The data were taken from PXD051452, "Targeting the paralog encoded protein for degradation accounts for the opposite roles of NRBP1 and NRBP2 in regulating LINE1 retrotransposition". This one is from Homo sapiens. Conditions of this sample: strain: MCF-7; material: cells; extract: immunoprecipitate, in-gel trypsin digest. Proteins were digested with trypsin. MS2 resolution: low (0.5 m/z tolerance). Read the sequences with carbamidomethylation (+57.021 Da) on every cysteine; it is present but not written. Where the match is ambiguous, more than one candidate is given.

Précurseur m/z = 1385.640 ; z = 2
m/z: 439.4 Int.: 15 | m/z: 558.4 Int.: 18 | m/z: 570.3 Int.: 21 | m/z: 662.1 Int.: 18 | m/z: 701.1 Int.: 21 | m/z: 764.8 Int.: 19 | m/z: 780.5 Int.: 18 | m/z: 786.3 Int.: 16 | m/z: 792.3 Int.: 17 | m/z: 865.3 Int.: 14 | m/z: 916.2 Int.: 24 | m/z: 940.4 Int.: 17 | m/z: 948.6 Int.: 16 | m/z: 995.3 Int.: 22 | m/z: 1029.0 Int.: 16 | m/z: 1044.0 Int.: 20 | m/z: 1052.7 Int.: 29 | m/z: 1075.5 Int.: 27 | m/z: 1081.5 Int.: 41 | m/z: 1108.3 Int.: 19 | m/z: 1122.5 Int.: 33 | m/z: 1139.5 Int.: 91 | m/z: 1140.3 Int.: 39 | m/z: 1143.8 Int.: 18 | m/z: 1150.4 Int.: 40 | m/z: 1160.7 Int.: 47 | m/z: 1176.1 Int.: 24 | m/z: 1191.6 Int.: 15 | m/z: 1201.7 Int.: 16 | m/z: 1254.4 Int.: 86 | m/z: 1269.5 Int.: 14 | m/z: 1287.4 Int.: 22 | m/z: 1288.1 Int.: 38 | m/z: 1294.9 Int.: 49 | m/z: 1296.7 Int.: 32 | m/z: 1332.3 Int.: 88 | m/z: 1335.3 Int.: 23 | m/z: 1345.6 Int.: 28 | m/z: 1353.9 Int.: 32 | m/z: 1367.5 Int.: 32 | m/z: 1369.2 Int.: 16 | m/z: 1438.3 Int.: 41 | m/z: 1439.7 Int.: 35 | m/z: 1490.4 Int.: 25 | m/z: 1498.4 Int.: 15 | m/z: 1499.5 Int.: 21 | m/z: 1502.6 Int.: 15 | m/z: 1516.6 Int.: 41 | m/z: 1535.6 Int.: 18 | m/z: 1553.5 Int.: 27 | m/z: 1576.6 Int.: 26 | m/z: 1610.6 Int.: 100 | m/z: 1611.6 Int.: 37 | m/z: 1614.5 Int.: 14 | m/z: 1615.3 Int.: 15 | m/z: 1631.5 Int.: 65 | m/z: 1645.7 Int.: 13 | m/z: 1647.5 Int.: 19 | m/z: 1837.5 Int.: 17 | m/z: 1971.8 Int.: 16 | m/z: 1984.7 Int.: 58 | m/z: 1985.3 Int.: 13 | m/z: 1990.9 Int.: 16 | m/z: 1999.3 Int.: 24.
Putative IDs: unknown
Precursor neutral mass: 2769.265 Da